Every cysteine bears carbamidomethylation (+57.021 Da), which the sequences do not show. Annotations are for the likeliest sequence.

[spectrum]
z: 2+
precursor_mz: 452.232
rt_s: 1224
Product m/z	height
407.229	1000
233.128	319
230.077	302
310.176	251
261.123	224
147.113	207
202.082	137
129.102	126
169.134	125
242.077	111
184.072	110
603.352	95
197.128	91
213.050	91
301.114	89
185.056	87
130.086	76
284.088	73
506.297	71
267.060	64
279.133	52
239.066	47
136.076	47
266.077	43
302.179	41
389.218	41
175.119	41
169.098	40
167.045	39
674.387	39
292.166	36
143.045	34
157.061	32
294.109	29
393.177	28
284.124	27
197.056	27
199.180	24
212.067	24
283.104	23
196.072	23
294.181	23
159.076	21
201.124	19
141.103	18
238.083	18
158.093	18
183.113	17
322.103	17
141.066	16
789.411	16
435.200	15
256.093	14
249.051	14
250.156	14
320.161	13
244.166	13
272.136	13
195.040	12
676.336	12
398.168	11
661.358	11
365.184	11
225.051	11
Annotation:
- 147.11: y1 +K
- 310.18: y2 +Y
- 407.23: y3 +P
- 506.30: y4 +V
- 603.35: y5 +P
- 302.18: y5(2+)
- 674.39: y6 +A
- 789.41: y7 +D
- 230.08: b2 +ND
- 301.11: b3 +A
- 398.17: b4 +P
- 129.10: y1-18
- 130.09: y1-17
- 292.17: y2-18
- 389.22: y3-18
- 212.07: b2-18
- 213.05: b2-17
- 283.10: b3-18
- 284.09: b3-17
- 202.08: a2
- 141.10: int AP-28
- 169.10: int AP
- 169.13: int PV-28
- 197.13: int PV
- 233.13: int PY-28
- 261.12: int PY
- 284.12: int DAP
- 294.18: int PVP
- 136.08: imm Y
ID: NDAPVPYK - 99%
Matched intensity: 77%
Measured neutral mass: 902.449 Da

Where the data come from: Sample details: run type: standard. Fragmentation was carried out by HCD. No biological sample was used; the peptides were synthesised.